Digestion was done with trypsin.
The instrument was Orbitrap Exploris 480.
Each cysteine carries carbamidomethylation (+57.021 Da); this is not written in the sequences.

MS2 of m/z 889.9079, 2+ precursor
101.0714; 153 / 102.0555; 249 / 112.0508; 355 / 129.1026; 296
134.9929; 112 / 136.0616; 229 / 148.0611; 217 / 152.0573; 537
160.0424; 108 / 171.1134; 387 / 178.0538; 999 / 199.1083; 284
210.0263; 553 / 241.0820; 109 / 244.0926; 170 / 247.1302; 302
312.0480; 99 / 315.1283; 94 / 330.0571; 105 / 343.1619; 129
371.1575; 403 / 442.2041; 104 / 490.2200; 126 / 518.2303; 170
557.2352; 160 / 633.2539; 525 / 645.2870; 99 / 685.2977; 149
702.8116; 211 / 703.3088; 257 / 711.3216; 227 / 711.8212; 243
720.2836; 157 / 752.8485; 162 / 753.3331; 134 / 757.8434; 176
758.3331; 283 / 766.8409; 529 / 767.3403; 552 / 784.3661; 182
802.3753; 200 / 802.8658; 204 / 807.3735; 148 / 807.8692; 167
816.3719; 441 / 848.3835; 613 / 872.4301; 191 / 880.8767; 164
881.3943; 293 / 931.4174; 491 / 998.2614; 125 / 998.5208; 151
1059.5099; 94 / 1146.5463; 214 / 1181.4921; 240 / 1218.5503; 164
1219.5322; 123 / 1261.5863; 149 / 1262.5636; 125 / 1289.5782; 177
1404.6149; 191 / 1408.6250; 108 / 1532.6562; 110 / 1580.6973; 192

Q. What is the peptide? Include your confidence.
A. PTGDFDSKPSWADQVE 99%

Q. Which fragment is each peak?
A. 848.3835 b8, 767.3403 b14^2+i, 766.8409 b14^2, 633.2539 b6, 931.4174 y8, 816.3719 b15^2, 371.1575 b4, 171.1134 a2, 247.1302 y2, 881.3943 p-NH3^2, 199.1083 b2, 758.3331 b14-NH3^2, 703.3088 b13^2+i, 102.0555 imm. E, 148.0611 y1, 1146.5463 y10, 702.8116 b13^2, 1580.6973 y14, 1404.6149 b13, 1289.5782 b12, 757.8434 b14-H2O^2, 244.0926 int(DQ), 518.2303 b5, 807.8692 b15-NH3^2, 1218.5503 b11, 557.2352 int(PSWAD), 720.2836 b7, 101.0714 imm. Q, 685.2977 int(PSWADQ), 1261.5863 y11, 807.3735 b15-H2O^2, 753.3331 y13-H2O^2, 343.1619 a4, 490.2200 y4, 1532.6562 b14, 1408.6250 y12, 645.2870 b12^2, 315.1283 int(ADQ), 1059.5099 y9

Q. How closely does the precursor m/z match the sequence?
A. m/z (calc) = 889.8970; error = +12.2 ppm.

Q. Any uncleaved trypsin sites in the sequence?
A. The peptide contains none.

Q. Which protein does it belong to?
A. Eukaryotic translation initiation factor 3 subunit G (EIF3G, O75821), residues 2 to 17.

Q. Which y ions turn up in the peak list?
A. y1, y2, y4, y8, y9, y10, y11, y12 and y14.